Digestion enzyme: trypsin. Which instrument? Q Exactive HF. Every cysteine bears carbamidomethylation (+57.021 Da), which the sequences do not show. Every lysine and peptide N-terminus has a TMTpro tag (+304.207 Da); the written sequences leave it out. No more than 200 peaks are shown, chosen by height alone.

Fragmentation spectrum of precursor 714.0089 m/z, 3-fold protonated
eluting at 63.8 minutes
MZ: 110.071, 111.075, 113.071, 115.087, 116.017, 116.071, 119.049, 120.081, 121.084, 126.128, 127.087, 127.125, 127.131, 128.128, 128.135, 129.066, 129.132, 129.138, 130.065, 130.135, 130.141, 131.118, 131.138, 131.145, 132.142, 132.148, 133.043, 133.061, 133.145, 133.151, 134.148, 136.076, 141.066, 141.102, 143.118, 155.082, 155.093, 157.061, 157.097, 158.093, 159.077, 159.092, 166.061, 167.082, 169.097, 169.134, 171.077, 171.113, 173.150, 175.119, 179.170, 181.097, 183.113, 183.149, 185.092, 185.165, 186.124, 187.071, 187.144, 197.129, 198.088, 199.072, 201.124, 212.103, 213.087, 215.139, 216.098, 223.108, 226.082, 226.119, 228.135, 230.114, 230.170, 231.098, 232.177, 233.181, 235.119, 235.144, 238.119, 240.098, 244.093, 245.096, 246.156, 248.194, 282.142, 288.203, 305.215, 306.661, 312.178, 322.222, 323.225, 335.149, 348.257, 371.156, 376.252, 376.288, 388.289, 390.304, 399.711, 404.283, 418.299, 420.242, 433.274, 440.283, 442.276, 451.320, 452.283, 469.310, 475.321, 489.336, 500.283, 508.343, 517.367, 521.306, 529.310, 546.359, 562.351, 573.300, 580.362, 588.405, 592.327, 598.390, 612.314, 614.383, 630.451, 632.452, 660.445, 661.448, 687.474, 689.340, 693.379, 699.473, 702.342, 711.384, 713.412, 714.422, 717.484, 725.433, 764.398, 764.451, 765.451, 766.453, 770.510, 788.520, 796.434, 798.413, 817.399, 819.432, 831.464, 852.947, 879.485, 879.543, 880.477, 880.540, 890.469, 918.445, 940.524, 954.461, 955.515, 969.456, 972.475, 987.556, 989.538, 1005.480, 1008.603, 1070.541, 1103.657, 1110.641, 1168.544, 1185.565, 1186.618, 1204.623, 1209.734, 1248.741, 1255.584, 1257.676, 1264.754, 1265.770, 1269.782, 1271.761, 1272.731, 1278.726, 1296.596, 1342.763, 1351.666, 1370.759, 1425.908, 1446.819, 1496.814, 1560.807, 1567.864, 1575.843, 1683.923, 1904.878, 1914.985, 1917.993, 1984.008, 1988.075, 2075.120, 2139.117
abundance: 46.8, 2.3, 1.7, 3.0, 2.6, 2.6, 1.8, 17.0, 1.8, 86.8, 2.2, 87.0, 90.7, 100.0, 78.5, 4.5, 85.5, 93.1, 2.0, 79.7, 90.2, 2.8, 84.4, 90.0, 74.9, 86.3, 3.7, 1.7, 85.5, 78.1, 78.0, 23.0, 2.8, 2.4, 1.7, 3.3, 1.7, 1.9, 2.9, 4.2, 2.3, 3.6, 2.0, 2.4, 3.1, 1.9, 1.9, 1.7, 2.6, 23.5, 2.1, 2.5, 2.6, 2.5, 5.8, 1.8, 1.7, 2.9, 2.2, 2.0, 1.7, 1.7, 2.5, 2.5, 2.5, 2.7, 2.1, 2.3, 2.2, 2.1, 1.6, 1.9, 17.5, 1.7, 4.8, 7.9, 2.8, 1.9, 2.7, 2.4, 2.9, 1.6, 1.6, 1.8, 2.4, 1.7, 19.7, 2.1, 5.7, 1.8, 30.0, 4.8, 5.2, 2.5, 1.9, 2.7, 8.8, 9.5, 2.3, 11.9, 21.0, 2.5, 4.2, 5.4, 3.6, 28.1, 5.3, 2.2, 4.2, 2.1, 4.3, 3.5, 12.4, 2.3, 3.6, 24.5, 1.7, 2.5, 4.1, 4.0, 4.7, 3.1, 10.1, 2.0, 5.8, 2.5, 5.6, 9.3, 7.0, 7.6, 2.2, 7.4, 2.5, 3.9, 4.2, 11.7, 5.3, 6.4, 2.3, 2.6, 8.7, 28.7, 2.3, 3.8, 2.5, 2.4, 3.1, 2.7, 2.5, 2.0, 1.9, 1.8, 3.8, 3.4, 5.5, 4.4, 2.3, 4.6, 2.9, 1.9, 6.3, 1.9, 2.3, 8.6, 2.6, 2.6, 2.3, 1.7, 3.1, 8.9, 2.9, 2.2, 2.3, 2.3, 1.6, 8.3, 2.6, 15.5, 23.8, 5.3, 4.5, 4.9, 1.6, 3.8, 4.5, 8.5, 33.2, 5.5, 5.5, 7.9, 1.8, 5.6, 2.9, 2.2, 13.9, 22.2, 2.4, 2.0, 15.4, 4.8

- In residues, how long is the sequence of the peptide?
  It has 16 residues.

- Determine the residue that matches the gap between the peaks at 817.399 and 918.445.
  Observed 101.046, residue mass 101.048, matched to threonine (T).

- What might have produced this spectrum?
  1) FCVSSSYSTQCSGPLR (near certain)

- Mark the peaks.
  128.128: reporter ion | 129.138: reporter ion | 127.131: reporter ion | 130.141: reporter ion | 131.145: reporter ion | 127.125: reporter ion | 126.128: reporter ion | 132.148: reporter ion | 129.132: reporter ion | 133.145: reporter ion | 131.138: reporter ion | 130.135: reporter ion | 128.135: reporter ion | 133.151: reporter ion | 134.148: reporter ion | 132.142: reporter ion | 175.119: y1 | 136.076: imm(Y) | 305.215: intact tag | 120.081: imm(F) | 612.314: b2 | 1005.480: y9 | 689.340: y6 | 972.475: b6 | 452.283: b1 | 954.461: b6-H2O | 918.445: y8 | 158.093: y1-NH3 | 711.384: b3 | 133.043: imm(C(cam)) | 442.276: y4 | 529.310: y5 | 817.399: y7 | 1168.544: y10 | 798.413: b4 | 693.379: b3-H2O | 121.084: imm(F) M+1 | 288.203: y2 | 1255.584: y11

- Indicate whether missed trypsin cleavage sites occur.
  The peptide contains none.